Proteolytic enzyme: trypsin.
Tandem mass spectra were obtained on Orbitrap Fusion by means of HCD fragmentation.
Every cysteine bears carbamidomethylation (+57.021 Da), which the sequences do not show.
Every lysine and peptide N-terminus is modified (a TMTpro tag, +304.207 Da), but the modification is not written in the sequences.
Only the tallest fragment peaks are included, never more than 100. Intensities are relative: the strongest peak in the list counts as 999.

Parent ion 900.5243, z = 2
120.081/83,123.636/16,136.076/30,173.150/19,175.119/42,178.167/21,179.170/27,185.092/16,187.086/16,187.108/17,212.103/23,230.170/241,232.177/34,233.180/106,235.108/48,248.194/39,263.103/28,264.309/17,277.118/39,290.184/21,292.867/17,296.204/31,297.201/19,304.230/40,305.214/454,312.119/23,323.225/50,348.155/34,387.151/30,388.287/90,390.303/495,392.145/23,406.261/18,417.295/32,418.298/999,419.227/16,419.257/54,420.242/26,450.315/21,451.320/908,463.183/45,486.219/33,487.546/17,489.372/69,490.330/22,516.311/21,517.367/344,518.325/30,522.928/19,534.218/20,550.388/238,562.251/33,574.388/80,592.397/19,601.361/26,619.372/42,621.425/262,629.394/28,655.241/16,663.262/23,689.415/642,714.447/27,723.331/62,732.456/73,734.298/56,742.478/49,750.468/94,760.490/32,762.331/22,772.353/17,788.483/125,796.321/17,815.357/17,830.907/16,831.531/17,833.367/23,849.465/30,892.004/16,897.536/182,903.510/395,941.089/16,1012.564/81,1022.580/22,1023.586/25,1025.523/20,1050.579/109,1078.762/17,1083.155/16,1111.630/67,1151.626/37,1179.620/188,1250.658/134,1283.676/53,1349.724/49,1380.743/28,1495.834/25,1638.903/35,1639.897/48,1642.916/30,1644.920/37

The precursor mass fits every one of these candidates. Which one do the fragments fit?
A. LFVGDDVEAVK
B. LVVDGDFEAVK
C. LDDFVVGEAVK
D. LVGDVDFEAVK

Answer D: LVGDVDFEAVK.

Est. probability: 0.99
Fragment assignments: imm(F) at 120.081, internal DF-CO at 235.108, internal DF at 263.103, internal FE at 277.118, cleaved tag at 305.214, internal FEA at 348.155, internal GDVD at 387.151, a1 at 390.303, internal DFE at 392.145, b1 at 418.298, y1 at 451.320, internal DFEA at 463.183, a2 at 489.372, b2 at 517.367, y2 at 550.388, b3 at 574.388, y3 at 621.425, b4 at 689.415, y4-H2O at 732.456, y4 at 750.468, a5 at 760.490, b5 at 788.483, precursor-NH3 2+ at 892.004, y5 at 897.536, b6 at 903.510, y6 at 1012.564, a7 at 1022.580, a7 isotope at 1023.586, b7 at 1050.579, y7 at 1111.630, a8 at 1151.626, b8 at 1179.620, b9 at 1250.658, y9 at 1283.676, b10 at 1349.724